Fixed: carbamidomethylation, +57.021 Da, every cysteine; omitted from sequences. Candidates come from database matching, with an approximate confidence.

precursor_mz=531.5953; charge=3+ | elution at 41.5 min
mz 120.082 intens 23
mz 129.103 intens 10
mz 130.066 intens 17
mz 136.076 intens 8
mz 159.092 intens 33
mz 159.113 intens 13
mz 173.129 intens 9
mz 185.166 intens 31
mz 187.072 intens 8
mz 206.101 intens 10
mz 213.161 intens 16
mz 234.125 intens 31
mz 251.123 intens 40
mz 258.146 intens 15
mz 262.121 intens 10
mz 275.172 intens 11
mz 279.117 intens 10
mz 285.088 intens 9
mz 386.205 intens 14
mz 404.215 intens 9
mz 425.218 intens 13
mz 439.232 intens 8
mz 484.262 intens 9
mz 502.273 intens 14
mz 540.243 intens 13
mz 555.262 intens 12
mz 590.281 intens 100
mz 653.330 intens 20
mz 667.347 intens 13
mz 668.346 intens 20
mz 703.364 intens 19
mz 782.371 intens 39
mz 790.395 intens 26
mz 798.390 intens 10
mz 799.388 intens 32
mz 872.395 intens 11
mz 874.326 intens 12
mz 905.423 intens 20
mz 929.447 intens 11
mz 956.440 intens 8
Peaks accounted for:
129.103	y(1)-H2O
159.092	imm(W)
185.166	a(2)
187.072	internal GE
213.161	b(2)
258.146	y(2)-NH3
275.172	y(2)
386.205	y(3)-H2O
404.215	y(3)
484.262	b(5)-H2O
502.273	b(5)
590.281	y(5)
703.364	y(6)
790.395	y(7)
872.395	b(8)-H2O
905.423	y(8)
Best candidate: IVASMWDSLGEEQK - very high, 99%
Modifications: none; Matched intensity: 47%; Order not fixed by the main ion series: I1-V2, A3-M5, G10-E11, Q13-K14

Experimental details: The biological material was derived from Homo sapiens. Proteolysis was carried out with trypsin. Peptides were fragmented with HCD.